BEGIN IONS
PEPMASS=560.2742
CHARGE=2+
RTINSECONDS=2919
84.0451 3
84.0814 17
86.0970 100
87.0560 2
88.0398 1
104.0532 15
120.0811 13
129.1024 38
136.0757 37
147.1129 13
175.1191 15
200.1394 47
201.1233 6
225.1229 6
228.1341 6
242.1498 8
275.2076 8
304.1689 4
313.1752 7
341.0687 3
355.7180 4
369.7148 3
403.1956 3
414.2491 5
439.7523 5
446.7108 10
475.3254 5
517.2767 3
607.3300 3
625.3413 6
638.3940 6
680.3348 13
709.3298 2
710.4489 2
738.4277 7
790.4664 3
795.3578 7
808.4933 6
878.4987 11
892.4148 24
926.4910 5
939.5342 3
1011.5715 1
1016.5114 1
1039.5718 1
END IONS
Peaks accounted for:
- 175.1191: y1+ +R
- 517.2767: y4+ +LND
- 680.3348: y5+ +Y
- 795.3578: y6+ +D
- 892.4148: y7+ +P
- 446.7108: y7++
- 228.1341: b2+ +NI
- 87.0560: a1+
- 200.1394: a2+
- 86.0970: imm(L/I)
- 88.0398: imm(D)
- 136.0757: imm(Y)
Match: NIPDYLNDR
P(correct): 99%
Not ruled out: nothing close
Mods: none | Explained intensity: 54% | Bonds covered: 5 of 8 | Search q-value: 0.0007 | Protein: Germinal-center associated nuclear protein (Mcm3ap, Q9WUU9) | Protein positions: 435-443 | Protein's organism: Mus musculus | Order not fixed by the main ion series: N1-I2, L6-D8

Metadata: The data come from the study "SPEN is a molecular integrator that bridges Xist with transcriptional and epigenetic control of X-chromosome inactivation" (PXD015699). Organism of origin: Mus musculus. The proteins had been digested by trypsin. Fragmentation was carried out by HCD, with Q Exactive HF-X as the instrument.